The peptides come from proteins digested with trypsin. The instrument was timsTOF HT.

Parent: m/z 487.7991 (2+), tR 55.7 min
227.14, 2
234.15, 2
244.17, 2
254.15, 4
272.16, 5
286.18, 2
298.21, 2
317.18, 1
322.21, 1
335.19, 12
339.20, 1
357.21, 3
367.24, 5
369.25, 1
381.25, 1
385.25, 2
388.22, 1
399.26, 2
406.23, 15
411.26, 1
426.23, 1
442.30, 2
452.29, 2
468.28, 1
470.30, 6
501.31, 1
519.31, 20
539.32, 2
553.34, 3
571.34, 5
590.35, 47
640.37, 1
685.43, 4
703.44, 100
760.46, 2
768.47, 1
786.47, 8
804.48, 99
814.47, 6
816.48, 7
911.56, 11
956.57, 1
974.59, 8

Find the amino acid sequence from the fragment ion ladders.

Precursor m/z 487.7991, charge 2+, neutral mass 973.584 Da.

Reading the y ions from the C-terminus, with water plus a proton (19.018) as the start:
y2 234.15: +215.13 = possibly K + S (order not shown)
y3 335.19: +101.04 = T
y4 406.23: +71.04 = A
y5 519.31: +113.08 = L/I
y6 590.35: +71.04 = A
y7 703.44: +113.09 = L/I
y8 804.48: +101.04 = T
MH+ - last y ion: 170.11 = L/I with the terminal +57.02

The b-ion series, read from the N-terminus, with a start of 1.007 (one proton):
b ion 272.16: +271.15 = a gap (residues unknown)
b ion 385.25: +113.09 = L/I

Reading, N- to C-terminus: [Carbamidomethyl]-LTLALAT[215.13] (unresolved stretches are given as masses). Each L may be isoleucine.

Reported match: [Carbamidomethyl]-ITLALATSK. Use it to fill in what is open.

- SK: calculated 215.127, observed 215.13
Peptide mass: 973.581 Da (calculated).

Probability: 0.85
Labelled peaks: y2 234.15, a2 244.17, b2-H2O 254.15, b2 272.16, int TLA 286.18, int LAL 298.21, y3-H2O 317.18, y3 335.19, int ALAT 357.21, b3-H2O 367.24, int LALA 369.25, b3 385.25, y4-H2O 388.22, int TLAL 399.26, y4 406.23, y5-H2O 501.31, y5 519.31, y6 590.35, y7-H2O 685.43, y7 703.44, y8-H2O 786.47, y8 804.48, p 974.59